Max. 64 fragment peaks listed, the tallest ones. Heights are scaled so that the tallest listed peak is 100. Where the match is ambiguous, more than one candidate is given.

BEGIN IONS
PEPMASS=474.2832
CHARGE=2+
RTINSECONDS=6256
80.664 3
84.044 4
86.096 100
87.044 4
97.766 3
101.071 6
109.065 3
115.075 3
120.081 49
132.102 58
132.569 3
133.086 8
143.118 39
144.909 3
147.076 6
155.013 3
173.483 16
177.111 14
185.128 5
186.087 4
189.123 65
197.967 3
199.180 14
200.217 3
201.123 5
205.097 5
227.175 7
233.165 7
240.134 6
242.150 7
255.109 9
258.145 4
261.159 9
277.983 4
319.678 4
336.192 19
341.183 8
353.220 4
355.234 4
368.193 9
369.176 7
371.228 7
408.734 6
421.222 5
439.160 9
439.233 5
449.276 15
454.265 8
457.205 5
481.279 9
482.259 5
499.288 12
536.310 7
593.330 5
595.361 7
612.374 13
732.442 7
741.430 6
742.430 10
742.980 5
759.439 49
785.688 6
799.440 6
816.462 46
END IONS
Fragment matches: 132.102 y1, 189.123 y2, 336.192 y3, 449.276 y4, 536.310 y5, 593.330 y6, 227.175 b2, 355.234 b3, 499.288 b5, 612.374 b6, 759.439 b7, 816.462 b8, 481.279 b5-18, 482.259 b5-17, 741.430 b7-18, 799.440 b8-17, 199.180 a2, 186.087 internal QG, 201.123 internal SL, 205.097 internal FG, 233.165 internal LF-28, 240.134 internal GSL-18, 242.150 internal LQ, 258.145 internal GSL, 261.159 internal LF, 84.044 Imm-Q-17, 86.096 Imm-L/I, 101.071 Imm-Q, 120.081 Imm-F
Leading candidate: ILQGSLFGL (more likely than not); else KELQIFGI (less likely)
More than one sequence is compatible with the scan.

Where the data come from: The sample was sourced from Homo sapiens. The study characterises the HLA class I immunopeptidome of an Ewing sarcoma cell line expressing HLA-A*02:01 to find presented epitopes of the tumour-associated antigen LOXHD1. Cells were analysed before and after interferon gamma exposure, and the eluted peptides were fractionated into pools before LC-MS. Experimental condition: run type: fraction series; strain: SK-N-MC expressing HLA-A*02:01; material: cells; health: Ewing sarcoma; treatment: untreated; extract: HLA class I peptides (bb7.2 immunoprecipitation); fraction: 9. Keep in mind that nobody digested this sample with a protease before measuring it. The spectra were recorded on Orbitrap Fusion.